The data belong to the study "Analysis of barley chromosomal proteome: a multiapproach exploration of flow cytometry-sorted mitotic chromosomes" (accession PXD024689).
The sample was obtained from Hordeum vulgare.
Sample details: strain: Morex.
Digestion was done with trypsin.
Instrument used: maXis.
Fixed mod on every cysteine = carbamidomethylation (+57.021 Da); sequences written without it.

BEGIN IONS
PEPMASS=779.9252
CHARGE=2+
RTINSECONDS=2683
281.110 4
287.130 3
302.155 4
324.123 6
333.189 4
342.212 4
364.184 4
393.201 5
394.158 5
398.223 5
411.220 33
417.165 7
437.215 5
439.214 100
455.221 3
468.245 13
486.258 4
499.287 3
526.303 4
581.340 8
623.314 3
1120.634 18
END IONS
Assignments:
y(3) +YTK	411.22
y(4) +G	468.25
y(5) +I	581.34
y(10)	1120.63
b(3) +MGL	302.16
b(4) +H	439.21
Candidate: MGLHPSEIIIGYTK
Certainty: 90%
Molecular formula: C71H115N17O20S | Precursor mass error: +8.6 ppm | Cleavages seen: 5 of 13 | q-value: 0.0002 | Observed mass: 1557.836 Da | Residues the ladder does not order: M1-L3, P5-I9, Y12-K14